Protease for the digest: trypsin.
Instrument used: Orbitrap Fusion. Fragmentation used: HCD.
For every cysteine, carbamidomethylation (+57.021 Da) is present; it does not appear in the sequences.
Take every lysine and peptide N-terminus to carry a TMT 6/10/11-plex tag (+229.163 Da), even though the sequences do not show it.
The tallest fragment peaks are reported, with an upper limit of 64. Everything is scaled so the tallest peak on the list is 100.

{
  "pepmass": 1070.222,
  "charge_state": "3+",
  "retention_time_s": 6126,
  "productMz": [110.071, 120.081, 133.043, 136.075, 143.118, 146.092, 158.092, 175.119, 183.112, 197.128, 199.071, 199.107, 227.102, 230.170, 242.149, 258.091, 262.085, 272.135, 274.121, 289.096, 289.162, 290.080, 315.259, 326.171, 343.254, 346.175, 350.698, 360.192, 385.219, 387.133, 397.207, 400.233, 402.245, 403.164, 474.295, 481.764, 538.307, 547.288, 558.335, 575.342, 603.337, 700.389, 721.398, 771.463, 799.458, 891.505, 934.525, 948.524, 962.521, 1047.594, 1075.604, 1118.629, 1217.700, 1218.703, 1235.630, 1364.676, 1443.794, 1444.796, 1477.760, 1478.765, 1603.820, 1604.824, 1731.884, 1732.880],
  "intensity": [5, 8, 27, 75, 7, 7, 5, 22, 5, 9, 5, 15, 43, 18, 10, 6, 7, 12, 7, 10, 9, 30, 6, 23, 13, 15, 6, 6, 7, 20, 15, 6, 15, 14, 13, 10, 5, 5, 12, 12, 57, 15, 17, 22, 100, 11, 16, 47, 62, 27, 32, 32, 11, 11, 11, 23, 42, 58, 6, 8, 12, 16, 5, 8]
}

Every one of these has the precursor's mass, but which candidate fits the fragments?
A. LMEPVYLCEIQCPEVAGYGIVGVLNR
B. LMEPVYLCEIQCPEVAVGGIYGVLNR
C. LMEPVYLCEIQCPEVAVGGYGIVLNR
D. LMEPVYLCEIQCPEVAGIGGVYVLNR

B, peptide LMEPVYLCEIQCPEVAVGGIYGVLNR.

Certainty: 0.99
Labelled peaks:
| m/z | ion |
|---|---|
| 133.043 | immonium C(cam) |
| 136.075 | immonium Y |
| 158.092 | y1-NH3+ |
| 175.119 | y1+ |
| 197.128 | int PV |
| 199.107 | int EP-CO |
| 227.102 | int EP |
| 230.170 | cleaved tag |
| 242.149 | int IQ |
| 258.091 | int CP |
| 262.085 | int CE-CO |
| 272.135 | y2-NH3+ |
| 274.121 | int LC |
| 289.096 | int QC |
| 289.162 | y2+ |
| 290.080 | int CE |
| 315.259 | a1+ |
| 326.171 | int EPV |
| 343.254 | b1+ |
| 360.192 | int PVY |
| 385.219 | y3-NH3+ |
| 387.133 | int CPE |
| 397.207 | int PEVA |
| 402.245 | y3+ |
| 403.164 | int LCE |
| 474.295 | b2+ |
| 558.335 | y5+ |
| 575.342 | a3+ |
| 603.337 | b3+ |
| 700.389 | b4+ |
| 721.398 | y6+ |
| 771.463 | a5+ |
| 799.458 | b5+ |
| 891.505 | y8+ |
| 934.525 | a6+ |
| 948.524 | y9+ |
| 962.521 | b6+ |
| 1047.594 | y10+ |
| 1075.604 | b7+ |
| 1118.629 | y11+ |
| 1217.700 | y12+ |
| 1218.703 | y12+ M+1 |
| 1235.630 | b8+ |
| 1364.676 | b9+ |
| 1443.794 | y14+ |
| 1444.796 | y14+ M+1 |
| 1477.760 | b10+ |
| 1478.765 | b10+ M+1 |
| 1603.820 | y15+ |
| 1604.824 | prec++ |
| 1731.884 | y16+ |
| 1732.880 | y16+ M+1 |